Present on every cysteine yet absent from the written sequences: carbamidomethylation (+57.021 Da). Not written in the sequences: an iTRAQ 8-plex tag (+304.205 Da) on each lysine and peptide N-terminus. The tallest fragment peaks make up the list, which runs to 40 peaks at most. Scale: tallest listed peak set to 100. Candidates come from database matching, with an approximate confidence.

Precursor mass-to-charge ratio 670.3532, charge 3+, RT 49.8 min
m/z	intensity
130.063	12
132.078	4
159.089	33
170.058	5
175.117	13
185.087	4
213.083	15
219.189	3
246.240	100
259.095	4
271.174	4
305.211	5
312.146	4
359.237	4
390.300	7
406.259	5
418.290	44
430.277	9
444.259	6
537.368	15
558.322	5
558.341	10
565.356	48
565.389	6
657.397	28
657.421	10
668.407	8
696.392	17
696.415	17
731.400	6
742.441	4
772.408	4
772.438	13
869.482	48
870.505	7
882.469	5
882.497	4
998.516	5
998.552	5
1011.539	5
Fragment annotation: y1+ (175.117) | y3+ (359.237) | y4+ (430.277) | y5+ (558.341) | y6+ (657.397) | y7+ (772.438) | y8+ (869.482) | y9+ (998.516) | b1+ (418.290) | b2+ (565.356) | b3+ (696.415) | b4+ (882.497) | b5+ (1011.539) | y2-NH3+ (271.174) | a1+ (390.300) | a2+ (537.368) | a3+ (668.407) | Imm-W (159.089) | tag ion (305.211)
Candidate sequences: {"LFMWEEPDVQAALR": "confident, 99%"}
PTMs: only the fixed ones | Theoretical neutral mass: 2008.0395 Da | Error: -0.9 ppm | Share of listed intensity explained: 58% | Neutral mass: 2008.038 Da | Residues whose order the peaks leave open: A12-L13

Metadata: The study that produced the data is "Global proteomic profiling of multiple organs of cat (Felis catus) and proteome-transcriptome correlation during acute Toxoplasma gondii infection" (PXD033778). Source organism: Felis catus. Sample details: time: 7 days post-infection. The proteins were cleaved with trypsin. MS instrument: TripleTOF 5600.